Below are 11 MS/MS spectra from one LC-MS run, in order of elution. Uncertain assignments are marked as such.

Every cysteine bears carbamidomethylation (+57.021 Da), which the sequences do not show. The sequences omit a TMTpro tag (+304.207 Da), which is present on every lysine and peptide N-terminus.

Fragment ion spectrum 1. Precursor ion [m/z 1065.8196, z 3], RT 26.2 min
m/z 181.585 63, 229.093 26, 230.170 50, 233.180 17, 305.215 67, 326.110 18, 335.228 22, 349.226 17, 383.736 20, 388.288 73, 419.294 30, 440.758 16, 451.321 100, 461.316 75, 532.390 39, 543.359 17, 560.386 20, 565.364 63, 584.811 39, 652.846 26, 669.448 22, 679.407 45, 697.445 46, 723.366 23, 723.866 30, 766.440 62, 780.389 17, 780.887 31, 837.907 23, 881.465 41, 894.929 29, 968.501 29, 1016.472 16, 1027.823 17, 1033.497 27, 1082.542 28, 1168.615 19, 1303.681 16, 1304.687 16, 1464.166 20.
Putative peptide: RVHS[Phospho]NSSNYNNNNNNNSDSNNK
How sure: 98%
Labelled peaks:
229.093 → int(NN)
305.215 → tag ion
349.226 → b3^2
383.736 → b4-H3PO4^2
440.758 → b5-H3PO4^2
451.321 → y1
461.316 → b1
532.390 → a2
543.359 → b2-NH3
560.386 → b2
565.364 → y2
584.811 → b8-H3PO4^2
669.448 → a3
679.407 → y3
697.445 → b3
723.366 → b10-H3PO4^2
723.866 → b10-H3PO4^2 M+1
766.440 → y4
780.389 → b11-H3PO4^2
780.887 → b11-H3PO4^2 M+1
881.465 → y5
968.501 → y6
1082.542 → y7
1168.615 → b8-H3PO4

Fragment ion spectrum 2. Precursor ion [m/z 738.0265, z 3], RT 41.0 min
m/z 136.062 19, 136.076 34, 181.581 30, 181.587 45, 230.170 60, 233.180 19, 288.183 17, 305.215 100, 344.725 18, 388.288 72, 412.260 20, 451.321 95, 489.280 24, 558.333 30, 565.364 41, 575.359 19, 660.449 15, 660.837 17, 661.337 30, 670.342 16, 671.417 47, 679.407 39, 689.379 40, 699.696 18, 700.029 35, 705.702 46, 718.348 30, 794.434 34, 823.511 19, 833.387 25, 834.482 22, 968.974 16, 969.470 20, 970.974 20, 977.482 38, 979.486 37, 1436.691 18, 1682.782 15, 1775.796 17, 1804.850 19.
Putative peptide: RNLYGS[Phospho]NNDDNNK
How sure: 99%
Labelled peaks:
136.076 → immonium Y
288.183 → b2^2
305.215 → tag ion
344.725 → b3^2
451.321 → y1
489.280 → b6-H3PO4^2
558.333 → b2-NH3
565.364 → y2
575.359 → b2
660.449 → a3
660.837 → b9-H3PO4^2
671.417 → b3-NH3
679.407 → y3
718.348 → b10-H3PO4^2
794.434 → y4
834.482 → b4-NH3

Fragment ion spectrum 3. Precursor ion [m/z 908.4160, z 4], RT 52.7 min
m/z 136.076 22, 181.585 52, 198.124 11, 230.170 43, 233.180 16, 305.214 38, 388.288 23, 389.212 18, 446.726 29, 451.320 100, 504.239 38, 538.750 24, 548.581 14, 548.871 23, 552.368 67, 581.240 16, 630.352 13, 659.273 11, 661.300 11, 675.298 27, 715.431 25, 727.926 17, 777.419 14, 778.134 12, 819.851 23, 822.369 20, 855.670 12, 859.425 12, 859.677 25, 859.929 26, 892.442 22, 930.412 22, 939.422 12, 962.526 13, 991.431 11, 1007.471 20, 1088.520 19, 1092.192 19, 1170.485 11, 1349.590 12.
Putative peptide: SRNDDDS[Phospho]SGEYGS[Phospho]VQDENDVNKK
How sure: 65%
Could also be: SRNDDDS[Phospho]SGEY[Phospho]GSVQDENDVNKK (15%); SRNDDDSS[Phospho]GEYGS[Phospho]VQDENDVNKK (5%); something else (15%)
Too few site-determining ions to place the modification firmly.
Labelled peaks (first sequence):
136.076 → immonium Y
305.214 → tag ion
389.212 → b4^2
446.726 → b5^2
451.320 → y1
504.239 → b6^2
538.750 → b7-H3PO4^2
548.871 → y4^2
675.298 → b10-H3PO4^2
727.926 → y7^2
777.419 → b4
892.442 → b5
1007.471 → b6
1349.590 → b10-H3PO4

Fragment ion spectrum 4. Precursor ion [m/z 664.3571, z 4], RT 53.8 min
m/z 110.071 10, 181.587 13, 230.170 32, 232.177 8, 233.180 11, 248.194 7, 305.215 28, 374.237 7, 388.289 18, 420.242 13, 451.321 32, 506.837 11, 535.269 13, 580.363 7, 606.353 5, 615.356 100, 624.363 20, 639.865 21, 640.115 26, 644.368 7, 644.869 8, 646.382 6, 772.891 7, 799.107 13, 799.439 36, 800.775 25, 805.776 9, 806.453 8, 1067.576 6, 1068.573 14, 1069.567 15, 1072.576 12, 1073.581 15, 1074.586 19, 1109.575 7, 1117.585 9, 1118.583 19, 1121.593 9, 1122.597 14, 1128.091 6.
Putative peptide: DDTKYES[Phospho]DEKK
How sure: 65%
Could also be: DDT[Phospho]KYESDEKK (20%); something else (15%)
Too few site-determining ions to place the modification firmly.
Labelled peaks (first sequence):
305.215 → tag ion
420.242 → b1
451.321 → y1
506.837 → y3^2
535.269 → b2
639.865 → prec-H3PO4^4
640.115 → prec-H3PO4^4 M+1
772.891 → b8-H3PO4^2
1109.575 → y10-NH3^2

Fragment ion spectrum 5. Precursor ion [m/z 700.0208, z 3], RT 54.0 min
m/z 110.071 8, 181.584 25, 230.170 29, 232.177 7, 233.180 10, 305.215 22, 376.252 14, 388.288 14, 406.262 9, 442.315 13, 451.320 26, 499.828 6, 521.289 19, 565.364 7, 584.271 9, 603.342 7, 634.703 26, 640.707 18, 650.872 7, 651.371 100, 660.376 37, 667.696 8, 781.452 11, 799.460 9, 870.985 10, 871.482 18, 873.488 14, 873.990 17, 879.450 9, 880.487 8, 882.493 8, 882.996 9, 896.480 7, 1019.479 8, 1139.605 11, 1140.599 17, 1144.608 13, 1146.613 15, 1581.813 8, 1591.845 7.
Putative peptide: ATGS[Phospho]S[Phospho]MTDKK
How sure: 35%
Could also be: ATGS[Phospho]SMT[Phospho]DKK (20%); AT[Phospho]GSS[Phospho]MTDKK (15%); ATGSS[Phospho]MT[Phospho]DKK (10%); something else (20%)
Too few site-determining ions to place the modification firmly.
Labelled peaks (first sequence):
305.215 → tag ion
376.252 → b1
442.315 → y2^2
451.320 → y1
499.828 → y3^2
603.342 → b4-H3PO4

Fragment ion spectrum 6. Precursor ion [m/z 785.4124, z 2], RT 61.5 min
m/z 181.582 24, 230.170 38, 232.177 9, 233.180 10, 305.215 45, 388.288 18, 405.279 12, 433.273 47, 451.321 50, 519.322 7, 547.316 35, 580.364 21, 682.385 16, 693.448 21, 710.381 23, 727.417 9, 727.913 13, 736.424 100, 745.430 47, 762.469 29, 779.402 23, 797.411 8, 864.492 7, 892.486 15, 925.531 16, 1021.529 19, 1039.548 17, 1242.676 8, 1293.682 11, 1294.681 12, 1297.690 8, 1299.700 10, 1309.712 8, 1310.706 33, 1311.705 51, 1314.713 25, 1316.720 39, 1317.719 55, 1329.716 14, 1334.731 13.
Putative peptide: QNYS[Phospho]LEK
How sure: 98%
Labelled peaks:
305.215 → tag ion
405.279 → a1
433.273 → b1
451.321 → y1
519.322 → a2
547.316 → b2
580.364 → y2
682.385 → a3
693.448 → y3
710.381 → b3
736.424 → prec-H3PO4^2
762.469 → y4-H3PO4
779.402 → b4-H3PO4
892.486 → b5-H3PO4
925.531 → y5-H3PO4
1021.529 → b6-H3PO4

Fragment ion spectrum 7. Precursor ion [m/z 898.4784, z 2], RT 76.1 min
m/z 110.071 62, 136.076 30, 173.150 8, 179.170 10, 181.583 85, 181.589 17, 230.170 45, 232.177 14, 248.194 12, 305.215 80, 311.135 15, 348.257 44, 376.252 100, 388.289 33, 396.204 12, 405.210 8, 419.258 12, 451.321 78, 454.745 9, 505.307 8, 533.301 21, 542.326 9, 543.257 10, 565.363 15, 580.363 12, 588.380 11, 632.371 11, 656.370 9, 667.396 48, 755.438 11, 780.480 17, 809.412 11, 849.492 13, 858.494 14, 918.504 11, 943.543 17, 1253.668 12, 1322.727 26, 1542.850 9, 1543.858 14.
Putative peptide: APS[Phospho]NVYISEK
How sure: 99%
Labelled peaks:
136.076 → immonium Y
305.215 → tag ion
348.257 → a1
376.252 → b1
451.321 → y1
542.326 → b3-H3PO4
580.363 → y2
656.370 → b4-H3PO4
667.396 → y3
755.438 → b5-H3PO4
780.480 → y4
849.492 → prec-H3PO4^2
918.504 → b6-H3PO4
943.543 → y5
1322.727 → y9-H3PO4

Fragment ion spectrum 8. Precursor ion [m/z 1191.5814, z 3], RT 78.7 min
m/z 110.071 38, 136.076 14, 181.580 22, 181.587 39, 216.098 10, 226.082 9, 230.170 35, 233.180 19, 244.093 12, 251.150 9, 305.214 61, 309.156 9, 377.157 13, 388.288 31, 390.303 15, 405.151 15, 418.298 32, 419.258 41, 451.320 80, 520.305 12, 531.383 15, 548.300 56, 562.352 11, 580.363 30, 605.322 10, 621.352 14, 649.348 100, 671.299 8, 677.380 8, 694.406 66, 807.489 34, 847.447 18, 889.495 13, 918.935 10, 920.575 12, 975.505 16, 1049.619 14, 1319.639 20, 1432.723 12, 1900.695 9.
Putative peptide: NETPTQTNEITS[Phospho]DHLNTQDEIINEK
How sure: 50%
Could also be: NETPTQTNEITSDHLNT[Phospho]QDEIINEK (40%); NETPTQTNEIT[Phospho]SDHLNTQDEIINEK (10%)
Too few site-determining ions to place the modification firmly.
Labelled peaks (first sequence):
110.071 → immonium H
216.098 → int(TN)
226.082 → int(NE-H2O)
244.093 → int(NE)
251.150 → int(HL)
305.214 → tag ion
419.258 → b1
451.320 → y1
520.305 → a2
548.300 → b2
562.352 → y2-H2O
580.363 → y2
621.352 → a3
649.348 → b3
671.299 → int(PTQTNE)
677.380 → y3-NH3
694.406 → y3
807.489 → y4
847.447 → b5
920.575 → y5
975.505 → b6
1049.619 → y6
1319.639 → b9
1432.723 → b10

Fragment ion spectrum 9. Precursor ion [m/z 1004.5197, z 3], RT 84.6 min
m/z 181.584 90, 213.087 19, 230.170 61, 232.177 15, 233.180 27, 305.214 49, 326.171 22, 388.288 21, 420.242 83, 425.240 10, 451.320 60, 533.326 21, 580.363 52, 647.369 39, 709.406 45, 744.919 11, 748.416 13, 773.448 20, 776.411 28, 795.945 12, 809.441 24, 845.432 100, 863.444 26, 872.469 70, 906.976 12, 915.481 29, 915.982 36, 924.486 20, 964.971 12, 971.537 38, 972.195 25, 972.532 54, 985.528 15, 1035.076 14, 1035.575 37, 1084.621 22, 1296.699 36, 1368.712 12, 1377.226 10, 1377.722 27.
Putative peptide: DLNES[Phospho]PKNEPDIVYEEK
How sure: 99%
Labelled peaks:
213.087 → int(PD)
305.214 → tag ion
326.171 → int(PDI)
420.242 → b1
425.240 → int(PDIV)
451.320 → y1
533.326 → b2
580.363 → y2
647.369 → b3
709.406 → y3
744.919 → b8-H3PO4^2
748.416 → a4
773.448 → int(PKNE)
776.411 → b4
809.441 → b9-H3PO4^2
845.432 → b5-H3PO4
872.469 → y4
915.481 → b11-H3PO4^2
915.982 → b11-H3PO4^2 M+1
971.537 → y5
985.528 → int(PKNEPD)
1035.076 → y12^2
1084.621 → y6
1296.699 → y8

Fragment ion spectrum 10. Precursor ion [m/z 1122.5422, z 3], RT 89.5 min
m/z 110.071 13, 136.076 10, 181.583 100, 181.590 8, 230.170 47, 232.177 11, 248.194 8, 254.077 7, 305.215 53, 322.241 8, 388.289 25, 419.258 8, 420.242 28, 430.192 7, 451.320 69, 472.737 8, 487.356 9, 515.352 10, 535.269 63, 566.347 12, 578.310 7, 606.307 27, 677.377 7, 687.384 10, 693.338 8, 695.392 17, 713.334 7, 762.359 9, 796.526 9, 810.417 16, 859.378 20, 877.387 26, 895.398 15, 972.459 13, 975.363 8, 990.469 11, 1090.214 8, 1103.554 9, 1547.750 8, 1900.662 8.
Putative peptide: DDASS[Phospho]DILTATTSTNDMKDEDK
How sure: 90%
Labelled peaks:
305.215 → tag ion
420.242 → b1
451.320 → y1
535.269 → b2
566.347 → y2
578.310 → a3
606.307 → b3
677.377 → y3-H2O
687.384 → y6^2
693.338 → b4
695.392 → y3
762.359 → b5-H3PO4
810.417 → y4
877.387 → b6-H3PO4
975.363 → b6
990.469 → b7-H3PO4
1103.554 → b8-H3PO4

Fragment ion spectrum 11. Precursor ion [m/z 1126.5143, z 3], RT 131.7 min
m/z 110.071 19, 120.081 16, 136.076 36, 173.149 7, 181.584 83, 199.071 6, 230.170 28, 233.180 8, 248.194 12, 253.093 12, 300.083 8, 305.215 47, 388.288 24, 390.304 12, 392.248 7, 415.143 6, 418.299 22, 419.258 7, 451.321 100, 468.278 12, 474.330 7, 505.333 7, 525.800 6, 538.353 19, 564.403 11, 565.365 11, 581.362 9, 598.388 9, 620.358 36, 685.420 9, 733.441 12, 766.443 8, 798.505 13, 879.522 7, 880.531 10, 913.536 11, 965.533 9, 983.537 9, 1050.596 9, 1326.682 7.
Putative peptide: ISDIYSIDDYDSDY[Phospho]YDHDLSFK
How sure: 35%
Could also be: ISDIYSIDDYDS[Phospho]DYYDHDLSFK (30%); ISDIYSIDDYDSDYY[Phospho]DHDLSFK (15%); ISDIYSIDDY[Phospho]DSDYYDHDLSFK (15%)
Too few site-determining ions to place the modification firmly.
Labelled peaks (first sequence):
110.071 → immonium H
120.081 → immonium F
136.076 → immonium Y
253.093 → int(DH)
305.215 → tag ion
390.304 → a1
418.299 → b1
451.321 → y1
505.333 → b2
525.800 → y6^2
581.362 → y2-NH3
598.388 → y2
620.358 → b3
685.420 → y3
733.441 → b4
798.505 → y4
913.536 → y5
965.533 → b6-H2O
983.537 → b6
1050.596 → y6
1326.682 → b9

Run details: The sample derives from Plasmodium falciparum 3D7. Conditions of this sample: strain: 3D7; material: schizonts; treatment: compound 2 for 2 h then washout for 15 min; extract: phosphopeptides (SMOAC TiO2 and Fe-NTA), high pH reversed-phase fraction; tmt mix: PKG-GFP control, pkg T695A and pkg T695E lines (rapamycin treated), 3 biological x 2 technical replicates; fraction: 4. enzyme=trypsin. Which instrument and fragmentation? Orbitrap Eclipse and HCD.